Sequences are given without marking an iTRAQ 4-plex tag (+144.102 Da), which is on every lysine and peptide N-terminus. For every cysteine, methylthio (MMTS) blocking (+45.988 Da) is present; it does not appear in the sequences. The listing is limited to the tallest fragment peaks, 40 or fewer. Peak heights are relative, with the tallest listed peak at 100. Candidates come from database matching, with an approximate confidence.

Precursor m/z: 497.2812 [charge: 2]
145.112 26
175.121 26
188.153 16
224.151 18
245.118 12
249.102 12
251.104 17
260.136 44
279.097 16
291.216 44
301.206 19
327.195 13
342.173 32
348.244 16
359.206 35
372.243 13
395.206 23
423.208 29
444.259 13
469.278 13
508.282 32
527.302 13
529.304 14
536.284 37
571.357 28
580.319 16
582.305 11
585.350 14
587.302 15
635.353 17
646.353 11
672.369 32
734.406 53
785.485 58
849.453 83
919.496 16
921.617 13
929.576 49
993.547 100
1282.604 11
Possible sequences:
* DYLVPSR	confident
Formula: C42[13C]3H72N11[15N]O13
Precursor error: +6.6 ppm
Protein: Aspartate--tRNA(Asp/Asn) ligase (aspS, B5EJL3)
Position in protein: 176-182
What each peak is: 175.121 [y1] | 260.136 [b1] | 342.173 [y3-NH3] | 359.206 [y3] | 395.206 [a2] | 423.208 [b2] | 508.282 [a3] | 536.284 [b3] | 571.357 [y5] | 635.353 [b4] | 734.406 [y6] | 993.547 [prec]

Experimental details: The specimen is from Acidithiobacillus ferrooxidans ATCC 53993. Sample conditions: strain: ATCC 53993; material: cells; itraq mix: control (114), adapted to 100 mM CdSO4 (115), 60 min shock in 75 mM CdSO4 (116). The digest was prepared with trypsin. For these measurements the instrument was TripleTOF 5600.